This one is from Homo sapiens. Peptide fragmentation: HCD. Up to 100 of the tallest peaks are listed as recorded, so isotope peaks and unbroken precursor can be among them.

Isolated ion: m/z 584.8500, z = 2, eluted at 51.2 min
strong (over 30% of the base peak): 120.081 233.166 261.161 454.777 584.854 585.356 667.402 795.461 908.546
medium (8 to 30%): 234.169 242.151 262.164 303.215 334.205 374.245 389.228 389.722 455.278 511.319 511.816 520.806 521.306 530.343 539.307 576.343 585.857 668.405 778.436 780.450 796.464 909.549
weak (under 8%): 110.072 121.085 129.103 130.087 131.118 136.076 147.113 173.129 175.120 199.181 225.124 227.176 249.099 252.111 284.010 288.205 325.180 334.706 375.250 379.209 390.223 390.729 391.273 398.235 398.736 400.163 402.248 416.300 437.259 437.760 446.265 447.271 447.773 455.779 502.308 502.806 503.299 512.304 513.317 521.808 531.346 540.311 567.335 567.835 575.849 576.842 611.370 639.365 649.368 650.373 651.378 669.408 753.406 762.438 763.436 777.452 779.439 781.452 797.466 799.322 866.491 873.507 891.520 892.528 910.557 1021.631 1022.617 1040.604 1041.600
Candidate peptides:
  FLLQHNIRK, 90%
Modified residues: none; Backbone bonds with an ion: 8 of 8; Protein match: Signal transducer and activator of transcription 1-alpha/beta (STAT1, P42224); Location: 77-85; Organism: Homo sapiens; Neutral mass: 1167.685 Da; Order not fixed by the main ion series: none
Annotated peaks:
147.113 → y1
303.215 → y2
416.300 → y3
530.343 → y4
667.402 → y5
334.205 → y5++
795.461 → y6
398.235 → y6++
908.546 → y7
454.777 → y7++
1021.631 → y8
511.319 → y8++
261.161 → b2
374.245 → b3
502.308 → b4
639.365 → b5
753.406 → b6
866.491 → b7
129.103 → y1-H2O
130.087 → y1-NH3
513.317 → y4-NH3
650.373 → y5-NH3
778.436 → y6-NH3
389.722 → y6-NH3++
891.520 → y7-NH3
446.265 → y7-NH3++
233.166 → a2
611.370 → a5
575.849 → p-H2O++
576.343 → p-NH3++
584.854 → p++
199.181 → LL-CO internal
227.176 → LL internal
242.151 → LQ internal
252.111 → HN internal
379.209 → LQH internal
110.072 → immonium H
120.081 → immonium F
121.085 → immonium F M+1
234.169 → a2 M+1
262.164 → b2 M+1
334.706 → y5++ M+1
375.250 → b3 M+1
390.223 → y6-NH3++ M+1
398.736 → y6++ M+1
455.278 → y7++ M+1
455.779 → y7++ M+2
531.346 → y4 M+1
576.842 → p-NH3++ M+1
585.356 → p++ M+1
585.857 → p++ M+2
651.378 → y5-NH3 M+1
668.405 → y5 M+1
669.408 → y5 M+2
779.439 → y6-NH3 M+1
796.464 → y6 M+1
797.466 → y6 M+2
892.528 → y7-NH3 M+1
909.549 → y7 M+1
910.557 → y7 M+2